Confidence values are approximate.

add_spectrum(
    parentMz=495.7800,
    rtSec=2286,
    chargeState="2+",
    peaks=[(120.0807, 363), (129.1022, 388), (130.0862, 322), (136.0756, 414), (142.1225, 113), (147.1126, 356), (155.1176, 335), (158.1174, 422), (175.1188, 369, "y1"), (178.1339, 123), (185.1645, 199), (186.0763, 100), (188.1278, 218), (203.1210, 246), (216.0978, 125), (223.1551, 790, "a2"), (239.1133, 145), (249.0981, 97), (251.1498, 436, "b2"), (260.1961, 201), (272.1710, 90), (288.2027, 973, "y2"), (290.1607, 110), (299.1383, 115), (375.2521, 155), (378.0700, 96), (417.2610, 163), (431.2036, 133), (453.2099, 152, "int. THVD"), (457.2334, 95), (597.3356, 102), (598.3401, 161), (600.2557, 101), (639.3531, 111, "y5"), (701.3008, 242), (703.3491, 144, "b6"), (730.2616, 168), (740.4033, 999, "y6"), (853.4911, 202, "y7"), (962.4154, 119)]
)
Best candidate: HITHVDLR, high, 90%
Formula: C43H71N15O12; Monoisotopic mass: 989.5407 Da; Mass error: +4.8 ppm; Intensity explained: 41%; Protein match: PH domain leucine-rich repeat-containing protein phosphatase 2 (PHLPP2, Q6ZVD8); Position in protein: 440-447; Protein's organism: Homo sapiens; Measured neutral mass: 989.545 Da; Order not shown by the fragments: H4-D6

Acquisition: Taxonomy: Homo sapiens. Recorded for this sample: run type: fraction series; strain: HEK293; material: cells; dose: 250 µg peptide; fraction: 06. Digestion protease: trypsin. Fragmentation technique: HCD.